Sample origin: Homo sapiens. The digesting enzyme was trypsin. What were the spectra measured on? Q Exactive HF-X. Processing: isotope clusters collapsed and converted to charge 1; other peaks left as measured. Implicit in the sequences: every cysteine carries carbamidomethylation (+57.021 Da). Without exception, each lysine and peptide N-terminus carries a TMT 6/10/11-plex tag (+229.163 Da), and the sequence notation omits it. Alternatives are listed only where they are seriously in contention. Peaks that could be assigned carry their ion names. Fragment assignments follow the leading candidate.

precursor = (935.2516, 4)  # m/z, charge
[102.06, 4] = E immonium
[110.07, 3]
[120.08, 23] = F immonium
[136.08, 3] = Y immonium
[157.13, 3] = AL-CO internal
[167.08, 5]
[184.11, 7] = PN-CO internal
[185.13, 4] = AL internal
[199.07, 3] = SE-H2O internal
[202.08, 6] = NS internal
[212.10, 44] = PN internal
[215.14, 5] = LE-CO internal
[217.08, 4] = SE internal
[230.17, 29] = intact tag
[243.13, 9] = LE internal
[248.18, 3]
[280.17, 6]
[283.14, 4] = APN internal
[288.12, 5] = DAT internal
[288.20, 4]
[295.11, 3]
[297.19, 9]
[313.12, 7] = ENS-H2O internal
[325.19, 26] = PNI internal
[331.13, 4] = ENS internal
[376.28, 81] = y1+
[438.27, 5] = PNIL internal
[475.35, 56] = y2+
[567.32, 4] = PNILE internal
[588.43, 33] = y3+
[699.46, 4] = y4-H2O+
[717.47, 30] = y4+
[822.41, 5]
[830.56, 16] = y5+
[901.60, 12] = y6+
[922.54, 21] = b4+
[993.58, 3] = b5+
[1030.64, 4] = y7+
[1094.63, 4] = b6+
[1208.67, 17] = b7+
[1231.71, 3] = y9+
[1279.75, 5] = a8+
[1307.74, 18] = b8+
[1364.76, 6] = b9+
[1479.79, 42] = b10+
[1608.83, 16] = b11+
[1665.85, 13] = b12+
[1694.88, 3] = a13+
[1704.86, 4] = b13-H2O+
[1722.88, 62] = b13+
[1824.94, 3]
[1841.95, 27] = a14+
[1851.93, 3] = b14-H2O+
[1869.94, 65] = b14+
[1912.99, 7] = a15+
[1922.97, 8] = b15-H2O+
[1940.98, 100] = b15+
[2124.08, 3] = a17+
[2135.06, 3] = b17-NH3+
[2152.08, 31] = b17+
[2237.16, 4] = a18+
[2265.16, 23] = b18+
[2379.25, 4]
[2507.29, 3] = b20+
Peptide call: YGKDATNVGDEGGFAPNILENSEALELVK
ID confidence: 0.99
Modifications: only the fixed ones
Theoretical neutral mass: 3736.9768 Da
Mass error: +0.1 ppm
Intensity explained: 95%
Cleavages seen: 22 of 28
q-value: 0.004
Precursor neutral mass: 3736.977 Da
Residues whose order the peaks leave open: Y1-D4, P16-N17, L19-E20, N21-S22